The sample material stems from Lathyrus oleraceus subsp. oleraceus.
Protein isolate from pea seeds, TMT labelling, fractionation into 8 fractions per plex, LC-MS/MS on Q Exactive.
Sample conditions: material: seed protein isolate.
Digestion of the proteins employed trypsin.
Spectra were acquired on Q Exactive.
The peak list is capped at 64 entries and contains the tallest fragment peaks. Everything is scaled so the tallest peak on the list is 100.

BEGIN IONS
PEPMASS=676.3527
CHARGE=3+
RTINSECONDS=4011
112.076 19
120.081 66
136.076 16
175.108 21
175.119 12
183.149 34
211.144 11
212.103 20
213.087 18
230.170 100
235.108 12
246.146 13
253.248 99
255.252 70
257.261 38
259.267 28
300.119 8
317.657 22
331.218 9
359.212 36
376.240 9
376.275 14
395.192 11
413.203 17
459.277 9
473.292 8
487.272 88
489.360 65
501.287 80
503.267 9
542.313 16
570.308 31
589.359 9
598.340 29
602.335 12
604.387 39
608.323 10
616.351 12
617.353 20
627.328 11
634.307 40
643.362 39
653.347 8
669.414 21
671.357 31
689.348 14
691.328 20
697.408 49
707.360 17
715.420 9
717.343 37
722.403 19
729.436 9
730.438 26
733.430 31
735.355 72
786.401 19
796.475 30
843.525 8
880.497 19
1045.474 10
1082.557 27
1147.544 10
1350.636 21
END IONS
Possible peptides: {"(tmt)-EQM(ox)TPLSDFEDK(tmt)I": "50%", "(tmt)-EQM(ox)TPLSDFEDK(tmt)L": "50%"}
Peak identities, taking the likeliest candidate: 489.360 y2, 604.387 y3, 733.430 y4, 880.497 y5, 1082.557 y7, 359.212 b1, 487.272 b2, 634.307 b3, 735.355 b4, 1147.544 b8, 715.420 y4-H2O, 570.308 b3-CH4SO, 671.357 b4-CH4SO, 717.343 b4-H2O, 331.218 a1, 459.277 a2, 707.360 a4, 413.203 int. PLSD, 602.335 int. EDK(tmt), 120.081 imm(F), 230.170 intact tag